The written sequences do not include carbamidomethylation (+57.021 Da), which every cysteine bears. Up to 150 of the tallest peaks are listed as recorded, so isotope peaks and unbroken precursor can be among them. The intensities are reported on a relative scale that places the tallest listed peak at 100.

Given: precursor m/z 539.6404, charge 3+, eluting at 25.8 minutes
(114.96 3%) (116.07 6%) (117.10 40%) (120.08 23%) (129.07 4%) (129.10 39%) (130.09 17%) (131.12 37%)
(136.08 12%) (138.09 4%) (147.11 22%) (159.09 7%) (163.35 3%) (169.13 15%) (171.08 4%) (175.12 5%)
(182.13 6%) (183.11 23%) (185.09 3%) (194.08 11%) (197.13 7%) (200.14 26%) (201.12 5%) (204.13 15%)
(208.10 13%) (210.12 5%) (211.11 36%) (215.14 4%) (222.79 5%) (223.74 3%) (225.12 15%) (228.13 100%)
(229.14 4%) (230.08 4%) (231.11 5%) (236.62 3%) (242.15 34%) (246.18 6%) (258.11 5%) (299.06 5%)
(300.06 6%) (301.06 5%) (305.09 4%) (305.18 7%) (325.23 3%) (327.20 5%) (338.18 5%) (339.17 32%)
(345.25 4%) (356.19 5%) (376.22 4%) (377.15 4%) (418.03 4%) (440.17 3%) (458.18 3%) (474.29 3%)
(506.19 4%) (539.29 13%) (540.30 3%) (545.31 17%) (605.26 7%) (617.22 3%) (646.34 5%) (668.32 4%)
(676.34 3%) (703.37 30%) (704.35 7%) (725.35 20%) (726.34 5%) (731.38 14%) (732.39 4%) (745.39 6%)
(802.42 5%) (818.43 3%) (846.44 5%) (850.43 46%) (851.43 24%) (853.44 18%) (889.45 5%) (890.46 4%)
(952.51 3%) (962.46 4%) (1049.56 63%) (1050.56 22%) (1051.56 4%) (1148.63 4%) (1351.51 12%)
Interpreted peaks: 147.11 [y1], 204.13 [y2], 305.18 [y3], 376.22 [y4], 725.35 [y7], 853.44 [y8], 952.51 [y9], 1049.56 [y10], 1148.63 [y11], 242.15 [b2], 129.10 [y1-H2O], 130.09 [y1-NH3], 225.12 [b2-NH3], 325.23 [internal-PVK], 327.20 [internal-VQV], 356.19 [internal-QVQ], 136.08 [Y immonium], 1050.56 [y10+i], 1051.56 [y10+2i]
First choice: LQVQVPVKGEYATGK [99%]
Elemental formula: C73H121N19O22 | Calculated monoisotopic mass: 1615.8934 Da | Precursor mass error: +3.7 ppm | Explained intensity: 30% | Backbone bonds with an ion: 10 of 14 | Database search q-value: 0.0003 | Protein: ATP phosphoribosyltransferase (SMACR_02770, A0A8S8ZZE3) | Taxon: Sordaria macrospora
Probable co-eluting peptide: VQFGGDEVVK, charge 2, m/z 539.28; its peaks: 228.13 [b2], 246.18 [y2], 345.25 [y3], 474.29 [y4], 646.34 [y6], 850.43 [y8]

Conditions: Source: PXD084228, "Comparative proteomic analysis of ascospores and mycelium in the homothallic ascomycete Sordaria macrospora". Sample organism: Sordaria macrospora. Conditions of this sample: genotype: wild type; medium: SWG medium. Enzyme: trypsin. The instrument was Q Exactive HF, and the fragmentation method was HCD.